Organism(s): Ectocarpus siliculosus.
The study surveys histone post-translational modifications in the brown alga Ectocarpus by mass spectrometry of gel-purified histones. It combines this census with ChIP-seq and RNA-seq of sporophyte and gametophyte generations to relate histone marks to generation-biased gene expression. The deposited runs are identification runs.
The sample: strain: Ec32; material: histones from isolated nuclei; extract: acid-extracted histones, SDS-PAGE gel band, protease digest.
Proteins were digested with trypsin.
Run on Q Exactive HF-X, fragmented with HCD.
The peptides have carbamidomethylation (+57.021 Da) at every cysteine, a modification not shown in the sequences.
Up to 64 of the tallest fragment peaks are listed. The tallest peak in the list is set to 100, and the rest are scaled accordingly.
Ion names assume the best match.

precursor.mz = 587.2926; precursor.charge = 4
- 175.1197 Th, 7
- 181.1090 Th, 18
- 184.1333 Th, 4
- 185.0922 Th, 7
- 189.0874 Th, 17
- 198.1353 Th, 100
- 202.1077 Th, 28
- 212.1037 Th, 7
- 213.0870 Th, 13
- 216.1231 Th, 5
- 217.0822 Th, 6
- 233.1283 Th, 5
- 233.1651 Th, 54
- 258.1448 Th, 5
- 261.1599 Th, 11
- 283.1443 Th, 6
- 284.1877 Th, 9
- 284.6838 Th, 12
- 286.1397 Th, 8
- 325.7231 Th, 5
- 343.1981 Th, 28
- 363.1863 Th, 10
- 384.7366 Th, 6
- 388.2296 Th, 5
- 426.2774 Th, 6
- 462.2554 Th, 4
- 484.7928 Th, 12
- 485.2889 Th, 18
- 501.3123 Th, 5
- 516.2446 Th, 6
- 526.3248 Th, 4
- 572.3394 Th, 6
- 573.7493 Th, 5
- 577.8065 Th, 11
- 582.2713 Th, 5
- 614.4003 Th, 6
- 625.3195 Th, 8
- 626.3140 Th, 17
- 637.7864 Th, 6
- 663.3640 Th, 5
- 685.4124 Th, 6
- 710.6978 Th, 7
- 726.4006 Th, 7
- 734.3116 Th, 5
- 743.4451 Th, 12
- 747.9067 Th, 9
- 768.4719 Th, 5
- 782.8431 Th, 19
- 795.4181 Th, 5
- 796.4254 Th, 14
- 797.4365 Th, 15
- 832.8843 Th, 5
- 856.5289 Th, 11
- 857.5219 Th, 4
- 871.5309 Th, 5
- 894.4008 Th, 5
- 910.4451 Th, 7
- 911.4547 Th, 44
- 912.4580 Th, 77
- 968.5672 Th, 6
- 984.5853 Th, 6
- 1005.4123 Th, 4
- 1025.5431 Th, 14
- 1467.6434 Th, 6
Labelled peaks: 175.12: y1 | 388.23: y3 | 501.31: y4 | 614.40: y5 | 743.45: y6 | 856.53: y7 | 984.59: y8 | 747.91: y12^2+ | 710.70: y18^3+ | 217.08: b2 | 796.43: y13-NH3^2+ | 189.09: a2 | 286.14: a3
Peptide: DTPDATHNPEFHQIEILNVR (highly likely, 90%)
Modified residues: none
Mass error: +0.5 ppm
Bond coverage: 9 of 19
Source protein: Phenylalanine--tRNA ligase alpha subunit (Esi_0177_0023, D7FN85)
Species: Ectocarpus siliculosus
Order not shown by the fragments: D1-T2, P3-N8, P9-H12, N18-V19